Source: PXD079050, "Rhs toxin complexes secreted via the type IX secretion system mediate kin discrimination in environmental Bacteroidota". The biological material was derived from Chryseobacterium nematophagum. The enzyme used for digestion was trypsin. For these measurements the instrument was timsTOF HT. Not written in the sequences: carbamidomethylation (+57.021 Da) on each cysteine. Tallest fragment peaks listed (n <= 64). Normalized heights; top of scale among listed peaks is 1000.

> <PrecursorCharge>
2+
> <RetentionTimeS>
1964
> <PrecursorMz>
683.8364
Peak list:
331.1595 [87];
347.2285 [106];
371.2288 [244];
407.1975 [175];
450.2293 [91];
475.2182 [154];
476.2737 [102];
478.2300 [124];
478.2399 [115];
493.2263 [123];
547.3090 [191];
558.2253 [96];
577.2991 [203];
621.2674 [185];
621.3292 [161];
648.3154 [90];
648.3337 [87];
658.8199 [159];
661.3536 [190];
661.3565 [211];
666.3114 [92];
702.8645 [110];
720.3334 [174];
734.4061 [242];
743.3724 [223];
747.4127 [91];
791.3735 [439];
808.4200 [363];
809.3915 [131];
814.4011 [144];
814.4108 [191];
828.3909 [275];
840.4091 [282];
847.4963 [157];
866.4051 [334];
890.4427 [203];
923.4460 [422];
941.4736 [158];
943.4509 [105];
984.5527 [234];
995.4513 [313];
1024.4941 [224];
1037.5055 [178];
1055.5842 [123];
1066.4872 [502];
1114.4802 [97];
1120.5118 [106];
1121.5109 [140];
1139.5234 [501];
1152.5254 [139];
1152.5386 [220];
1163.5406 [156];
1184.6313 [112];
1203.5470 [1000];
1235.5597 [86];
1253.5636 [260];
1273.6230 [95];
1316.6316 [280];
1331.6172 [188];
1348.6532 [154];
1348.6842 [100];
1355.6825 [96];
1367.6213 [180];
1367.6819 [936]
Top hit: LNDTDFNAESLK 99%
Mass error: +12.4 ppm
Explained intensity: 19%
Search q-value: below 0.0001
Protein match: Glutamate--tRNA ligase (gltX, A0A3M7L6E8)
Protein positions: 505-516
Organism: Chryseobacterium nematophagum
Interpreted peaks: y3 at 347.23, y4 at 476.27, y5 at 547.31, y6 at 661.35, y7 at 808.42, y8 at 923.45, y9 at 1024.49, y10-18 at 1121.51, y10 at 1139.52, y11-18 at 1235.56, y11 at 1253.56
Likely also present: SKDFVAVMDEAR, charge 2, m/z 684.34; its peaks: b3 at 331.16, b4 at 478.23, b5 at 577.30, y5 at 621.27, b6 at 648.33, y6 at 720.33, y7 at 791.37, y8 at 890.44, y9 at 1037.51, y10 at 1152.54